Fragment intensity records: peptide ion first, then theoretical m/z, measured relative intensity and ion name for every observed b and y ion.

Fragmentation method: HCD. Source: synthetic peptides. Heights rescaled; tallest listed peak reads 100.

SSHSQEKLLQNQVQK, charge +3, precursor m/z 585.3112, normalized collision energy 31
[147.113]=38.6 y1
[175.071]=7.1 b2
[264.114]=7.1 b5++
[275.171]=22.9 y2
[312.130]=30.0 b3
[372.704]=4.3 y6++
[374.240]=15.7 y3
[392.683]=7.1 b7++
[399.162]=11.4 b4
[429.246]=7.1 y7++
[449.225]=38.6 b8++
[485.788]=5.7 y8++
[502.298]=10.0 y4
[505.767]=20.0 b9++
[527.221]=8.6 b5
[549.835]=7.1 y9++
[569.796]=14.3 b10++
[614.356]=8.6 y10++
[616.341]=44.3 y5
[626.818]=17.1 b11++
[656.263]=35.7 b6
[678.386]=12.9 y11++
[690.847]=31.4 b12++
[721.902]=100.0 y12++
[740.381]=20.0 b13++
[744.400]=60.0 y6
[784.358]=18.6 b7
[790.431]=34.3 y13++
[804.410]=10.0 b14++
[857.484]=54.3 y7
[897.442]=11.4 b8
[970.568]=21.4 y8
[1010.527]=7.1 b9
[1098.663]=2.9 y9
[1138.585]=4.3 b10
[1227.706]=2.9 y10
[1252.628]=1.4 b11

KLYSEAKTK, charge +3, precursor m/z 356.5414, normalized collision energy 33
[147.113]=70.9 y1
[224.150]=29.2 y4++
[242.186]=8.3 b2
[248.160]=87.5 y2
[311.166]=8.3 b5++
[376.255]=45.8 y3
[405.250]=29.2 b3
[447.293]=54.2 y4
[492.282]=16.7 b4
[576.335]=29.2 y5
[663.367]=100.0 y6
[826.430]=33.3 y7

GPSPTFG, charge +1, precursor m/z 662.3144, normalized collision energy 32
[155.081]=12.0 b2
[223.108]=27.0 y2
[242.114]=16.0 b3
[324.155]=13.0 y3
[339.166]=8.0 b4
[421.208]=100.0 y4
[440.214]=8.0 b5
[508.240]=4.0 y5
[587.282]=16.0 b6

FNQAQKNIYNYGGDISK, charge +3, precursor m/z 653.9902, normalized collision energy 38
[147.113]=47.0 y1
[234.145]=100.0 y2
[262.119]=52.0 b2
[347.229]=45.0 y3
[390.177]=27.0 b3
[461.214]=21.0 b4
[462.256]=14.0 y4
[519.277]=29.0 y5
[576.299]=97.0 y6
[589.273]=14.0 b5
[686.349]=5.0 y12++
[717.368]=13.0 b6
[721.347]=4.0 b12++
[739.362]=57.0 y7
[831.411]=29.0 b7
[853.405]=45.0 y8
[944.495]=12.0 b8
[1016.468]=23.0 y9
[1129.552]=7.0 y10
[1243.595]=8.0 y11

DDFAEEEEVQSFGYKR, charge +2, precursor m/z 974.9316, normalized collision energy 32
[175.119]=59.0 y1
[231.061]=31.0 b2
[303.214]=12.0 y2
[378.130]=100.0 b3
[449.167]=49.0 b4
[466.277]=11.0 y3
[523.299]=52.0 y4
[578.209]=32.0 b5
[670.367]=18.0 y5
[686.331]=8.0 y11++
[707.252]=15.0 b6
[750.852]=15.0 y12++
[757.399]=66.0 y6
[786.370]=20.0 y13++
[836.294]=16.0 b7
[859.905]=27.0 y14++
[885.458]=85.0 y7
[965.337]=18.0 b8
[984.526]=65.0 y8
[1064.406]=9.0 b9
[1113.569]=69.0 y9
[1242.611]=76.0 y10
[1371.654]=60.0 y11
[1500.697]=41.0 y12
[1571.734]=17.0 y13

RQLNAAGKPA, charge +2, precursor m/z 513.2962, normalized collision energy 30
[187.108]=100.0 y2
[292.169]=1.0 b5++
[315.203]=1.0 y3
[398.251]=1.0 b3
[420.246]=4.0 b8++
[468.772]=14.0 b9++
[512.294]=2.0 b4
[583.331]=5.0 b5
[654.368]=24.0 b6
[711.390]=30.0 b7
[839.485]=91.0 b8

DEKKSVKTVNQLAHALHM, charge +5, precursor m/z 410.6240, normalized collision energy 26
[150.058]=100.0 y1
[236.123]=13.8 y4++
[245.077]=37.9 b2
[287.117]=48.3 y2
[304.652]=68.9 y5++
[339.198]=10.3 b9+++
[340.171]=79.3 y6++
[377.212]=44.8 b10+++
[396.713]=93.1 y7++
[400.201]=27.6 y3
[408.235]=17.2 b7++
[419.898]=27.6 b11+++
[454.915]=24.1 y12+++
[458.759]=24.1 b8++
[460.742]=68.9 y8++
[471.238]=75.9 y4
[501.267]=13.8 b4
[508.293]=58.6 b9++
[516.949]=37.9 y14+++
[517.764]=48.3 y9++
[526.958]=34.5 b14+++
[550.637]=55.2 b15+++
[565.314]=37.9 b10++
[588.332]=24.1 b16+++
[608.297]=31.0 y5
[617.822]=13.8 y11++
[629.344]=44.8 b11++
[679.334]=24.1 y6
[721.404]=13.8 b13++
[792.419]=13.8 y7

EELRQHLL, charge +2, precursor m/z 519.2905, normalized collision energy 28
[132.102]=4.0 y1
[245.186]=14.0 y2
[259.092]=2.0 b2
[382.245]=3.0 y3
[390.248]=3.0 y6++
[397.201]=100.0 b6++
[453.743]=52.0 b7++
[454.769]=1.0 y7++
[528.278]=1.0 b4
[656.336]=22.0 b5
[666.405]=2.0 y5
[779.489]=3.0 y6
[793.395]=61.0 b6
[906.479]=1.0 b7

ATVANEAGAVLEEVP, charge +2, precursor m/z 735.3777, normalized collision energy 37
[116.071]=100.0 y1
[173.092]=8.0 b2
[215.139]=18.0 y2
[272.160]=5.0 b3
[343.198]=8.0 b4
[457.241]=3.0 b5
[586.283]=7.0 b6
[714.342]=8.0 b8
[785.379]=15.0 b9
[884.447]=15.0 b10
[997.531]=4.0 b11

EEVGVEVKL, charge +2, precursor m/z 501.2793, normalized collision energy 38
[132.102]=8.0 y1
[259.092]=51.0 b2
[260.197]=100.0 y2
[358.161]=2.0 b3
[359.265]=32.0 y3
[415.182]=3.0 b4
[488.308]=21.0 y4
[514.251]=2.0 b5
[587.376]=7.0 y5
[644.398]=43.0 y6
[743.466]=11.0 y7

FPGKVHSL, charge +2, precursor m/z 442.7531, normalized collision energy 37
[110.071]=54.0 imm H
[132.102]=54.0 y1
[219.134]=42.0 y2
[245.128]=11.0 b2
[320.692]=5.0 y6++
[356.193]=100.0 y3
[369.219]=80.0 y7++
[430.245]=3.0 b4
[455.261]=24.0 y4
[583.356]=11.0 y5
[640.378]=95.0 y6
[737.430]=33.0 y7

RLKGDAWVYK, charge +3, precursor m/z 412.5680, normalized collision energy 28
[147.113]=100.0 y1
[228.158]=12.0 b4++
[270.192]=28.0 b2
[285.672]=68.0 b5++
[310.176]=91.0 y2
[321.190]=14.0 b6++
[398.287]=26.0 b3
[409.245]=54.0 y3
[414.230]=67.0 b7++
[455.309]=18.0 b4
[463.764]=37.0 b8++
[545.296]=7.0 b9++
[570.336]=48.0 b5
[595.324]=35.0 y4
[641.373]=21.0 b6
[666.361]=36.0 y5
[781.388]=7.0 y6
[827.452]=51.0 b7
[838.409]=17.0 y7
[926.521]=37.0 b8